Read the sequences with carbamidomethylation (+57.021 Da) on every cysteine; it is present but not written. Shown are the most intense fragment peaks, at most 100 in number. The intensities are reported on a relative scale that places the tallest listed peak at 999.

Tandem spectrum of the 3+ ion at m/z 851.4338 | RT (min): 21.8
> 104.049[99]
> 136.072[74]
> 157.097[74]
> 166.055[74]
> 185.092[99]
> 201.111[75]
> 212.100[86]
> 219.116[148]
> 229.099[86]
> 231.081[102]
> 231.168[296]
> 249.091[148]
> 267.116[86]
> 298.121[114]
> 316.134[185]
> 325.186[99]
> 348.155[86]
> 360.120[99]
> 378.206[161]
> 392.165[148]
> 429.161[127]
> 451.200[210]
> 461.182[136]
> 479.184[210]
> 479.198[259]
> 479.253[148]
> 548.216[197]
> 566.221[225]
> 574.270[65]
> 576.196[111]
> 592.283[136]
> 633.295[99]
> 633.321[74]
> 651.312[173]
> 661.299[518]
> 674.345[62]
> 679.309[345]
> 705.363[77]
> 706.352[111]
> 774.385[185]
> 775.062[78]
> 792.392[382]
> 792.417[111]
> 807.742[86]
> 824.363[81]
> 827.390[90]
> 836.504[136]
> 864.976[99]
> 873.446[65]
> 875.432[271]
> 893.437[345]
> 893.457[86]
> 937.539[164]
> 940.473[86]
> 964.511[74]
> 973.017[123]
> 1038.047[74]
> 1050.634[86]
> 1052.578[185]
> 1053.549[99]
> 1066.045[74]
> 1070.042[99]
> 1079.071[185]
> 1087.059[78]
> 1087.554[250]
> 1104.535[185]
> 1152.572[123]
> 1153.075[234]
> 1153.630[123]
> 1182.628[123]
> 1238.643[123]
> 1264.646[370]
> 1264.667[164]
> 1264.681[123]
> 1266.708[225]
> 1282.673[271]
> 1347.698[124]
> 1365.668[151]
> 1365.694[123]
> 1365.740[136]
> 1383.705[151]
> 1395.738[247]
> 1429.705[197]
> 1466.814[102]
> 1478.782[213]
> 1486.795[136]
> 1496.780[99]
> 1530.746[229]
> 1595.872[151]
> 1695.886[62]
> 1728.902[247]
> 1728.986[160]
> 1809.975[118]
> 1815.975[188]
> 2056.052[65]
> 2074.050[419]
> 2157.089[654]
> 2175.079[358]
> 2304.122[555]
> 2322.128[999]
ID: SPMYSIITPNILRLESEETM[Oxidation]VL 0.99
Mods: oxidation on M20 | Molecular formula: C112H186N26O37S2 | Share of listed intensity explained: 56% | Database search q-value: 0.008 | Protein: Complement C3 (C3, P01024) | Observed mass: 2551.280 Da | Order not shown by the fragments: S1-P2, P9-N10, I11-R13, L14-E15, V21-L22
Annotation: [(157.097, "a2"), (185.092, "b2"), (212.100, "int. PN"), (229.099, "int. PM"), (231.081, "int. TM[Oxidation]-H2O"), (231.168, "y2"), (249.091, "int. TM[Oxidation]"), (298.121, "b3-H2O"), (316.134, "b3"), (325.186, "int. PNI"), (348.155, "int. TM[Oxidation]V"), (378.206, "y3"), (392.165, "int. PMY"), (451.200, "a4"), (461.182, "b4-H2O"), (479.198, "b4"), (479.253, "y4"), (548.216, "b5-H2O"), (566.221, "b5"), (651.312, "a6"), (661.299, "b6-H2O"), (679.309, "b6"), (705.363, "int. PMYSII"), (774.385, "b7-H2O"), (792.392, "b7"), (824.363, "y7"), (864.976, "b15^2"), (875.432, "b8-H2O"), (893.437, "b8"), (964.511, "b17-NH3^2"), (973.017, "b17^2"), (1104.535, "b10"), (1152.572, "b20-H2O^2"), (1153.075, "b20-NH3^2"), (1486.795, "b13"), (1728.902, "b15"), (1815.975, "b16"), (2056.052, "b18-H2O"), (2074.050, "b18"), (2157.089, "b19-H2O"), (2175.079, "b19"), (2304.122, "b20-H2O"), (2322.128, "b20")]

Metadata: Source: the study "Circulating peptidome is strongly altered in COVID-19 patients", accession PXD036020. Sample origin: Homo sapiens. Plasma peptides enriched on QAE Sephadex A-25 anion exchange resin, eluted with 0.5% formic acid, heat-desorbed at 60 °C, C18 SPE desalted; reversed-phase C18 LC-MS/MS in positive ion mode. Sample details: material: citrate plasma; extract: peptides (anion exchange enrichment, C18 SPE); clinical group: SARS-CoV-2 negative control. Was there a digestion step? No, the peptides were measured without protease treatment. Spectra from Q Exactive Plus.